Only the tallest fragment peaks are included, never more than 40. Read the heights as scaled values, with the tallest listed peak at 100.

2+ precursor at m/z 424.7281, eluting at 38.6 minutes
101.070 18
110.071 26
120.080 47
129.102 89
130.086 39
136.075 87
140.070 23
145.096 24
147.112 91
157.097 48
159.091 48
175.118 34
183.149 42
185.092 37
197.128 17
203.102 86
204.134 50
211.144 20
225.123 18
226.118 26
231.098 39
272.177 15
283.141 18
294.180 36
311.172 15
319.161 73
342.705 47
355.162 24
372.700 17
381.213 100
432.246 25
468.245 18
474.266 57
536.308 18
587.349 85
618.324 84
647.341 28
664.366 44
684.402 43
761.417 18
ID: SPQELFK (prob. 99%)
Modifications: none
Theoretical neutral mass: 847.4440 Da
Mass error: -2.7 ppm
Explained intensity: 40%
Bond coverage: 5 of 6
Precursor neutral mass: 847.442 Da
Fragment matches: [(381.213, "y6²⁺"), (147.112, "y1"), (129.102, "y1-H2O"), (157.097, "a2"), (120.080, "F immonium"), (664.366, "y5"), (130.086, "y1-NH3"), (185.092, "b2"), (294.180, "y2"), (647.341, "y5-NH3"), (355.162, "internal PQE"), (101.070, "Q immonium"), (468.245, "internal PQEL"), (761.417, "y6"), (536.308, "y4"), (372.700, "y6-NH3²⁺")]

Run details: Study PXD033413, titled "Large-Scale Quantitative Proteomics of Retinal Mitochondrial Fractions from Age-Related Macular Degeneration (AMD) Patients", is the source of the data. Origin (species): Homo sapiens. Recorded for this sample: material: retinal pigment epithelium, organelle-enriched fraction; clinical group: no AMD (Minnesota Grading System stage 1). Proteins were cut into peptides with trypsin. The measurements were made on Orbitrap Fusion Lumos.